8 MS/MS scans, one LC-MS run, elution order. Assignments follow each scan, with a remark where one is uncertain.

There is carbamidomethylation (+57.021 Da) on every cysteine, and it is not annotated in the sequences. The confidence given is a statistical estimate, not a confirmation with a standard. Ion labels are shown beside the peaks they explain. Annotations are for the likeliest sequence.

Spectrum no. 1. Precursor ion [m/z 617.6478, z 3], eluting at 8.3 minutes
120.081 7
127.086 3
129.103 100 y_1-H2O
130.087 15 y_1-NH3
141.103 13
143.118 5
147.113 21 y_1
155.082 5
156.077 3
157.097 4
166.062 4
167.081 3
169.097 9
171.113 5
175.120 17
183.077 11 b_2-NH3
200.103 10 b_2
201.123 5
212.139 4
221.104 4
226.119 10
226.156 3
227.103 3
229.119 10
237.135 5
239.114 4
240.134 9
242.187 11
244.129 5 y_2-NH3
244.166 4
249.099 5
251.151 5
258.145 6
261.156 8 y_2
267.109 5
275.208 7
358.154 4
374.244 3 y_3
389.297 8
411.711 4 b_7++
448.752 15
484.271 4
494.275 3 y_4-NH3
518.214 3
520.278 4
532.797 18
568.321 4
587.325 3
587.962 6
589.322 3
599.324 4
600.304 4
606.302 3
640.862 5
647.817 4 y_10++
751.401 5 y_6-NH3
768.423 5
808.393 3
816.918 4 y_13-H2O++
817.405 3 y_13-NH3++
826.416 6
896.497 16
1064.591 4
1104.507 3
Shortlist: {"AQEKVHEMEKEHLNK selected as M+1": "almost certain, 99%"}
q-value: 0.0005
Stretches of unproven order: A1-Q2, E3-V5, H6-E7, M8-H12

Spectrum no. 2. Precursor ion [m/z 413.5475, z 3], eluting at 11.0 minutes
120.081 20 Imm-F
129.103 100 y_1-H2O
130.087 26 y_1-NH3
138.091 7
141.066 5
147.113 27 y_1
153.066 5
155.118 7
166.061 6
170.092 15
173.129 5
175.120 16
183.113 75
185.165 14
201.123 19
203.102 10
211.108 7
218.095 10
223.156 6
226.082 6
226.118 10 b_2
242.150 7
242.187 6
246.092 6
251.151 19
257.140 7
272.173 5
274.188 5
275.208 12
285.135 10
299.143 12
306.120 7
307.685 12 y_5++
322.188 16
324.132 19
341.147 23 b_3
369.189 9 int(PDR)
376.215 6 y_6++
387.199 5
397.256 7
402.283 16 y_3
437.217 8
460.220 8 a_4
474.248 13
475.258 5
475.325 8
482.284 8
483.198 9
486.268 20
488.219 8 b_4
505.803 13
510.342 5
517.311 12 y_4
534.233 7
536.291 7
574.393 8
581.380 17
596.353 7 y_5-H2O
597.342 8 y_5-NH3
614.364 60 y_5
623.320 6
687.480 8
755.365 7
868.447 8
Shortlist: {"PQDFHPDRVK": "almost certain, 99%"}
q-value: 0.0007
Termini: one end was not made by the enzyme
Stretches of unproven order: P1-Q2, R8-V9

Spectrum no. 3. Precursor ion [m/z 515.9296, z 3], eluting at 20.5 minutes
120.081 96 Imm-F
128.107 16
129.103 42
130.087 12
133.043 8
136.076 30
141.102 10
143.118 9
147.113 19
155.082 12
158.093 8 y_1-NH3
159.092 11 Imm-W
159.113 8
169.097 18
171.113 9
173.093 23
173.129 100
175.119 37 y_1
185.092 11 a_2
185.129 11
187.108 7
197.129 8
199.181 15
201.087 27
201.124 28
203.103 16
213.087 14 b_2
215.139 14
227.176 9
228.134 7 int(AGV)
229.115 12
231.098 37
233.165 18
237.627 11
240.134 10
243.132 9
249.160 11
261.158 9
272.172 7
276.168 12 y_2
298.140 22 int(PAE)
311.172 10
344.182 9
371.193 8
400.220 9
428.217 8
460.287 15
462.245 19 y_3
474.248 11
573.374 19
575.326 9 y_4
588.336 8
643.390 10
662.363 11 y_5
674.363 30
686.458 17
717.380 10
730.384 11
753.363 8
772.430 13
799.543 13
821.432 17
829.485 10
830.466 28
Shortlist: {"[Delta:H(2)C(2)]-GEAGVPAEFSIWTR": "about even, 40%"}

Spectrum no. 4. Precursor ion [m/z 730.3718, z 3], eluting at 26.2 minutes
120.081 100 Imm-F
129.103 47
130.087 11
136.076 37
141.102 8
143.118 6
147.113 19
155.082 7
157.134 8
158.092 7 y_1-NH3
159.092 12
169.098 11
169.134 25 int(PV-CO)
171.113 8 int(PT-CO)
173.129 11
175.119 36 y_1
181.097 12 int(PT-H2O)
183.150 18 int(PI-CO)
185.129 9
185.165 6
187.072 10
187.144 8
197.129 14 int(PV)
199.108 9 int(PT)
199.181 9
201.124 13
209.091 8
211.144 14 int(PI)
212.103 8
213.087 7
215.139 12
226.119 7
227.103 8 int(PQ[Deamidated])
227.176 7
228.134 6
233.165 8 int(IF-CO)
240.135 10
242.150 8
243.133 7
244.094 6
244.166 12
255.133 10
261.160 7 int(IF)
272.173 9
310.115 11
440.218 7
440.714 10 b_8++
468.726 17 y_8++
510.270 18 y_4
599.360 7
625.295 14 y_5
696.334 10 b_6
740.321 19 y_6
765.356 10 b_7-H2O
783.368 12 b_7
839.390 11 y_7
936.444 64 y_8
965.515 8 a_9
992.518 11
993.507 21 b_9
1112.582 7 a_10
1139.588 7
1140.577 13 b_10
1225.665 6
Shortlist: {"RPTPQ[Deamidated]DSPIFLPVDDTSFR": "highly likely, 90%"}
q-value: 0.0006
Stretches of unproven order: R1-D6, T16-F18

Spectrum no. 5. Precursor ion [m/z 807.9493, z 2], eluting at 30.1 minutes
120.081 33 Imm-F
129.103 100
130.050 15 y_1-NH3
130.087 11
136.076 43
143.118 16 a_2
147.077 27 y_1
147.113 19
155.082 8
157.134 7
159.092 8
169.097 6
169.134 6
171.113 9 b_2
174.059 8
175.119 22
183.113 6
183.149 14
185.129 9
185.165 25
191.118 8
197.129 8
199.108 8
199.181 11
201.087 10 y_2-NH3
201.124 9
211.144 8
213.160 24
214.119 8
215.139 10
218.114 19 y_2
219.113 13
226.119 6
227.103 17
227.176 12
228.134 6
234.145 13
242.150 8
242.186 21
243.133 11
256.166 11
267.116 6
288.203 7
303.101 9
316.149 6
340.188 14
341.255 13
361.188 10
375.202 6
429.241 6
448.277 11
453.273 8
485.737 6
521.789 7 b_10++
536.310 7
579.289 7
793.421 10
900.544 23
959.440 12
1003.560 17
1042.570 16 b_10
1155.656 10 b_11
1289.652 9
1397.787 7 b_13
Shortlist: {"GIIRPGTAFELLEAQ": "more likely than not, 80%"}

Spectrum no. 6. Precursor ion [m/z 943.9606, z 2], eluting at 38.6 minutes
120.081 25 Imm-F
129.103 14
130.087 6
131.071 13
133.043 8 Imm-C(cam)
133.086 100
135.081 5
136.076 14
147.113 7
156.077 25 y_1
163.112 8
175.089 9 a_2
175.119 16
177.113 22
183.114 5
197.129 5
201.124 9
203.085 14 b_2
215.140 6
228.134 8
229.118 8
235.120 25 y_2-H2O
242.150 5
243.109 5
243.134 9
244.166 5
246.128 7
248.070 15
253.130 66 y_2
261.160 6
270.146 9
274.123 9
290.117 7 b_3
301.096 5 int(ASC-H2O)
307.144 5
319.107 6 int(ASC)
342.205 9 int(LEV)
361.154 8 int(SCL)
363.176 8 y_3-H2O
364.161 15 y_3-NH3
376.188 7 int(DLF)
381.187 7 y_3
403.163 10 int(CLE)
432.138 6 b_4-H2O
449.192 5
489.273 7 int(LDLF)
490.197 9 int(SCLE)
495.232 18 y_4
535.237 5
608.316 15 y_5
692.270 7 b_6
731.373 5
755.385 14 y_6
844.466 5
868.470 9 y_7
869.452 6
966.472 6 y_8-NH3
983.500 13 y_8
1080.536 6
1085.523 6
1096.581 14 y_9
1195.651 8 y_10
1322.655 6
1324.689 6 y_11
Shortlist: {"MASCLEVLDLFLNQPH": "almost certain, 99%"}
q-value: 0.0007
Termini: one end was not made by the enzyme
Stretches of unproven order: M1-A2, C4-L5

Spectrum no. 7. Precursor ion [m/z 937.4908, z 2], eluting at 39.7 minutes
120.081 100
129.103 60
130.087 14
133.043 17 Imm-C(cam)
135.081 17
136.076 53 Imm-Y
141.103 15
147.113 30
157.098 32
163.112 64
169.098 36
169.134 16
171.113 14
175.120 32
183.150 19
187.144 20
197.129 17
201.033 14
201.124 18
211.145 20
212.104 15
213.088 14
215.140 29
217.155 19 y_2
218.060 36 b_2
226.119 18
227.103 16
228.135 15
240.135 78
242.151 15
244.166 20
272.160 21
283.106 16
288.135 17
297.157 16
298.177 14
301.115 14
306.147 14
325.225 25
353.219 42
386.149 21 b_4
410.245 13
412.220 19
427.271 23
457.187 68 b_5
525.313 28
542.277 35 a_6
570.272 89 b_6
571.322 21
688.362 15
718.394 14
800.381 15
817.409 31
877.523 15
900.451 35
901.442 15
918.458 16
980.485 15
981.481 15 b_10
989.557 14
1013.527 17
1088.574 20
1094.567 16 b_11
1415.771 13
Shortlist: {"GCPAALPLSNLYETLGVV": "highly likely, 85%"}
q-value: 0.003
Termini: one end was not made by the enzyme
Stretches of unproven order: G1-C2, P3-A4, P7-N10, Y12-G16

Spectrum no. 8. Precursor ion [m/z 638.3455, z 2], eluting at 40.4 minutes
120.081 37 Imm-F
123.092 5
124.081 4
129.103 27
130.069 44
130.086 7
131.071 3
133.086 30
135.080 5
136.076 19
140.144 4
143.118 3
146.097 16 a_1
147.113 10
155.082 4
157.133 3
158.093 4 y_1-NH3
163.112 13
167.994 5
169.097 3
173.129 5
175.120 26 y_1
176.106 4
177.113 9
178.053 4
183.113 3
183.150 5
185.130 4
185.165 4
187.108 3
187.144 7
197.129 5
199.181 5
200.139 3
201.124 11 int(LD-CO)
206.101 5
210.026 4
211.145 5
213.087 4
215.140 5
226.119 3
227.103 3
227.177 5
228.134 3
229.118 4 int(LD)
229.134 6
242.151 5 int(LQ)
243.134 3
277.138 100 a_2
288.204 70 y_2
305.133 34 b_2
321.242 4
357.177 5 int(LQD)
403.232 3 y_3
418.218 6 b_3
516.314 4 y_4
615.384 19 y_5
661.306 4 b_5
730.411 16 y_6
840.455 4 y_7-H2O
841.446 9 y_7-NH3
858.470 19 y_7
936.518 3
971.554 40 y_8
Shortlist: {"[Delta:H(2)C(2)]-FMLQDVLDLR": "highly likely, 90%"}
Stretches of unproven order: F1-M2

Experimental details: The origin of the sample is Homo sapiens. Experimental condition: strain: Panc-1; material: pancreatic ductal adenocarcinoma cells; treatment: pull-down with bait Flag-PAI-1; extract: anti-Flag immunoprecipitate. Enzyme: trypsin. Note that the data were acquired on Q Exactive Plus with HCD fragmentation.